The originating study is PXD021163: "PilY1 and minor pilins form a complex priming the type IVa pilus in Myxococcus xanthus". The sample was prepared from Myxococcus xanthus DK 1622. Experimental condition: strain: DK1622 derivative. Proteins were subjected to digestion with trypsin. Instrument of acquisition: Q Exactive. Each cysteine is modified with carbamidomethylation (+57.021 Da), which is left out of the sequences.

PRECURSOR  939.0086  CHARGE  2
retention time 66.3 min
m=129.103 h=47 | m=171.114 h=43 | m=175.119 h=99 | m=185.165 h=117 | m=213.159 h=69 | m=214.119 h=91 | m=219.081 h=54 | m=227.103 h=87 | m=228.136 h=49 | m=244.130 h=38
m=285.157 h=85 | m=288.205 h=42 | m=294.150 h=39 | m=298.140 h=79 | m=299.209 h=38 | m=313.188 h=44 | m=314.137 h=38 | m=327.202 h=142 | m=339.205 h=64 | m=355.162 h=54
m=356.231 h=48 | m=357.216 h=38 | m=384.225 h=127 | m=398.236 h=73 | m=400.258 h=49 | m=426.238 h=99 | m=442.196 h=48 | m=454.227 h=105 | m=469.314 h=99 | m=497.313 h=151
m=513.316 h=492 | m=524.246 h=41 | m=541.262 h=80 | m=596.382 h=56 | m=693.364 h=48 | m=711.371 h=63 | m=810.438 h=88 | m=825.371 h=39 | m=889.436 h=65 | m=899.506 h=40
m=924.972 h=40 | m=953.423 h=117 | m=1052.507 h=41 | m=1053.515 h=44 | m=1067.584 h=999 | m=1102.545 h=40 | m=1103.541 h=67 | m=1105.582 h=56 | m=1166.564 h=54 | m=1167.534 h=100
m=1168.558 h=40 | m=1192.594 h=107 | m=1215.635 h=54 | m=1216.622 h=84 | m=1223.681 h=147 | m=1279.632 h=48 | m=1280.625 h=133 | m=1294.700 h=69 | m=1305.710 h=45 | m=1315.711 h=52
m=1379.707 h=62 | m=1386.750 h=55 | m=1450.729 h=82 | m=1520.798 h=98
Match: LGVSPEAGVPAASIDPAAVR
Match confidence: fairly confident, 90%
Not ruled out: none
Chemical formula: C82H137N23O27
Theoretical neutral mass: 1876.0054 Da
Precursor error: -1.5 ppm
Matched intensity: 44%
Bond coverage: 9 of 19
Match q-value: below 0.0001
Species: Myxococcus xanthus
Measured neutral mass: 1876.003 Da
Order not fixed by the main ion series: L1-G2, V3-S4, P5-E6, P10-A11, A12-D15, P16-V19
Fragment annotation: {"171.11": "b2", "175.12": "y1", "228.14": "int. AGV", "244.13": "int. GVS", "298.14": "int. PEA", "314.14": "int. SPE", "339.21": "b4-H2O", "355.16": "int. PEAG", "357.22": "b4", "513.32": "y5", "693.36": "b8-H2O", "711.37": "b8", "810.44": "b9", "899.51": "y9", "1067.58": "y11", "1223.68": "y13", "1294.70": "y14", "1520.80": "y16"}
Probably co-isolated: LVGGVAVINVGAATETEM[Oxidation]K, 2+, precursor 938.00. Ions: b2 213.16, y2 294.15, b4 327.20, b6 497.31, b7 596.38, y7 825.37, y9 953.42, y12 1279.63